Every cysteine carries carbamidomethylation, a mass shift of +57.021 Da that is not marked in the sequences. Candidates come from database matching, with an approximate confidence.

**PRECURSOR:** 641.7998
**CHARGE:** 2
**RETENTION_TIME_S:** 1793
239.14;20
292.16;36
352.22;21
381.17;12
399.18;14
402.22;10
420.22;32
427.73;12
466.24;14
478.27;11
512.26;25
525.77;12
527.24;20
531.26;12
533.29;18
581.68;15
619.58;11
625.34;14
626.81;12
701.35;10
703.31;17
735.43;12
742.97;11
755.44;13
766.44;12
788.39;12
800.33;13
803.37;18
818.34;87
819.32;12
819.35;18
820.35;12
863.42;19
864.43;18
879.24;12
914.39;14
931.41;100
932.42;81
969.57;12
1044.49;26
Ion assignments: 239.14 (y(2)+), 292.16 (b(2)+), 352.22 (y(3)+), 402.22 (b(3)-H2O+), 420.22 (b(3)+), 703.31 (b(6)+), 766.44 (y(7)+), 800.33 (b(7)-H2O+), 818.34 (b(7)+), 819.32 (b(7)+ isotope), 863.42 (y(8)+), 914.39 (b(8)-NH3+), 931.41 (b(8)+), 1044.49 (b(9)+)
Call: YQQPDADIIGY (confidence 0.99)
Molecular formula: C58H83N13O20; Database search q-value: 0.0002; Stretches of unproven order: Y1-Q2, D5-A6, G10-Y11

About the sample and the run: Organism: Homo sapiens. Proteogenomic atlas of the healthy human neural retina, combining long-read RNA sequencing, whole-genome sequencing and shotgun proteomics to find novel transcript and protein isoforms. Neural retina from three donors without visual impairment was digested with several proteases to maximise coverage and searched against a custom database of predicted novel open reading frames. The sample: material: neural retina; clinical group: healthy (no visual impairment). The peptides come from proteins digested with chymotrypsin. For these measurements the instrument was timsTOF Pro 2. Fragment tolerance: 0.5 m/z.